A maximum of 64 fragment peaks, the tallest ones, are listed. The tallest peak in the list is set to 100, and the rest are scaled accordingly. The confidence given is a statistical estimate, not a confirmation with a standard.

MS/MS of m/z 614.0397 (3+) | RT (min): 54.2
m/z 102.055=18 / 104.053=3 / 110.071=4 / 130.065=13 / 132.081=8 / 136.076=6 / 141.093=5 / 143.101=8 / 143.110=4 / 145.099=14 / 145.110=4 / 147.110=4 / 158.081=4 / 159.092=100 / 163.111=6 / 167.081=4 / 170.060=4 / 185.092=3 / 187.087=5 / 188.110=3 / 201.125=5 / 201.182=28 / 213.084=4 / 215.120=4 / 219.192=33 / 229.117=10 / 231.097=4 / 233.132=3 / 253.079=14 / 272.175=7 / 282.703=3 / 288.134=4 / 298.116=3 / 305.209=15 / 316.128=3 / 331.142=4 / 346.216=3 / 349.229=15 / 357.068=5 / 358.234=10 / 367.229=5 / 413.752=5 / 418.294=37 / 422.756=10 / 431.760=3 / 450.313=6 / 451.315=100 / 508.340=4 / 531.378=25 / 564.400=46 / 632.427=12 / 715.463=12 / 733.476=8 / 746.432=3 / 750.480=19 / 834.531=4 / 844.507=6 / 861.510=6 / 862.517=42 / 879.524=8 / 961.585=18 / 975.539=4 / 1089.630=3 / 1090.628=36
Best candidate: (+304.21)-LLTTEVEWLK(+304.21) - 0.99
PTMs: an iTRAQ 8-plex tag on the N-terminus and an iTRAQ 8-plex tag on K10
Chemical formula: C72[13C]14H142N18[15N]2O23
Calculated monoisotopic mass: 1839.0967 Da
Error: +0.3 ppm
Cleavages seen: 9 of 9
Taxon: Penaeus vannamei
Fragment assignments:
- 102.055: E immonium
- 159.092: W immonium
- 201.125: int EV-CO
- 229.117: int EV
- 231.097: int TE
- 282.703: y2++
- 288.134: int EW-CO
- 298.116: int EW-H2O
- 316.128: int EW
- 367.229: y3-NH3++
- 418.294: b1
- 451.315: y1
- 531.378: b2
- 564.400: y2
- 632.427: b3
- 715.463: b4-H2O
- 733.476: b4
- 750.480: y3
- 844.507: b5-H2O
- 861.510: y4-H2O
- 862.517: b5
- 879.524: y4
- 961.585: b6
- 1089.630: y6-H2O
- 1090.628: b7

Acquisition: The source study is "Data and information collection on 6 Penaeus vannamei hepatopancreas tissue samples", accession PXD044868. Derived from Penaeus vannamei. Experimental condition: material: hepatopancreas; treatment: white spot syndrome virus infection; time: 12 h post infection. Digestion: trypsin. Measurements were performed with Q Exactive HF as the instrument.